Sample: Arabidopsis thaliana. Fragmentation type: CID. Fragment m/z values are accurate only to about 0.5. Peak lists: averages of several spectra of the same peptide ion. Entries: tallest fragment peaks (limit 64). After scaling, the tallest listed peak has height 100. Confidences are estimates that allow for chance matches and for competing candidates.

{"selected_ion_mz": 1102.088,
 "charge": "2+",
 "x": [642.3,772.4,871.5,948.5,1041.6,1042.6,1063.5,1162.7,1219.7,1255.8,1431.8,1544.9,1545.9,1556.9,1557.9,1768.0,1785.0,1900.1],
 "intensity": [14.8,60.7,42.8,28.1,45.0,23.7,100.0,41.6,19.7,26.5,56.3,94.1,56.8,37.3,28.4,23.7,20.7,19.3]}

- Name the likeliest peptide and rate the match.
  (itraq8)-DQVTAEDVGIVIPNC(cam)LR
Match confidence: 99%

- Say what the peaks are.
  {"y5-NH3": 642.3, "y6": 772.4, "y7": 871.5, "b6": 948.5, "y9": 1041.6, "y9 iso1": 1042.6, "b7": 1063.5, "b8": 1162.7, "b9": 1219.7, "y11": 1255.8, "b11": 1431.8, "b12": 1544.9, "b12 iso1": 1545.9, "y14": 1556.9, "y14 iso1": 1557.9}

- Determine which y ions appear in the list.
  y6, y7, y9, y11 and y14.

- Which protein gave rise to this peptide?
  Magnesium-chelatase subunit ChlI-2, chloroplastic (CHLI2, Q5XF33), residues 376 to 392.

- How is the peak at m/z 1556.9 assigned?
  The identity of the m/z 1556.9 peak is y14: the last 14 residues (TAEDVGIVIPNCLR), charge 1+.